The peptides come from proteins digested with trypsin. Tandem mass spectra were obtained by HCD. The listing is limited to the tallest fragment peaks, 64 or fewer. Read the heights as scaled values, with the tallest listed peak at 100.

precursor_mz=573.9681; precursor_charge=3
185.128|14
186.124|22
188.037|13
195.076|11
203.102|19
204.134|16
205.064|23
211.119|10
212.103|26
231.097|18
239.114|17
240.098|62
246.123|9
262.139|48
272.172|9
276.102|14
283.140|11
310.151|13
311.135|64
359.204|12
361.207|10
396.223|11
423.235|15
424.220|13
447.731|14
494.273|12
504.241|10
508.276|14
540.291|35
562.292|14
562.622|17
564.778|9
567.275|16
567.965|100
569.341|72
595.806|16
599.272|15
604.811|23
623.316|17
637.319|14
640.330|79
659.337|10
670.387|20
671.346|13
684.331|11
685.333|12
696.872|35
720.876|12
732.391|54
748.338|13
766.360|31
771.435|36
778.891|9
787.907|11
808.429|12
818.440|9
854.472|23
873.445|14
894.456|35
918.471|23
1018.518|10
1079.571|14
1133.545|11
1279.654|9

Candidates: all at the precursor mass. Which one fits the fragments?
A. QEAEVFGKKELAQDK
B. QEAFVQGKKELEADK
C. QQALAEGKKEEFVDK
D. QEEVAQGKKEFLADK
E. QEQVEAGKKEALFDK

QQALAEGKKEEFVDK, labeled C.

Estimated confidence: high, 99%
Fragment annotation: 262.139: y2, 361.207: y3, 508.276: y4, 637.319: y5, 766.360: y6, 894.456: y7, 447.731: y7++, 1079.571: y9, 540.291: y9++, 604.811: y10++, 1279.654: y11, 640.330: y11++, 696.872: y12++, 732.391: y13++, 595.806: y10-H2O++, 787.907: y14-NH3++, 239.114: b2-H2O, 240.098: b2-NH3, 310.151: b3-H2O, 311.135: b3-NH3, 423.235: b4-H2O, 424.220: b4-NH3, 494.273: b5-H2O, 623.316: b6-H2O, 808.429: b8-H2O, 671.346: b12-H2O++, 720.876: b13-H2O++, 778.891: b14-NH3++, 567.965: p-H2O+++, 185.128: internal AL, 186.124: internal GK
Probably co-isolated: TEM(ox)TTPLSPR (2+, m/z 574.78): 231.097: b2, 272.172: y2, 359.204: y3, 569.341: y5, 670.387: y6, 771.435: y7, 918.471: y8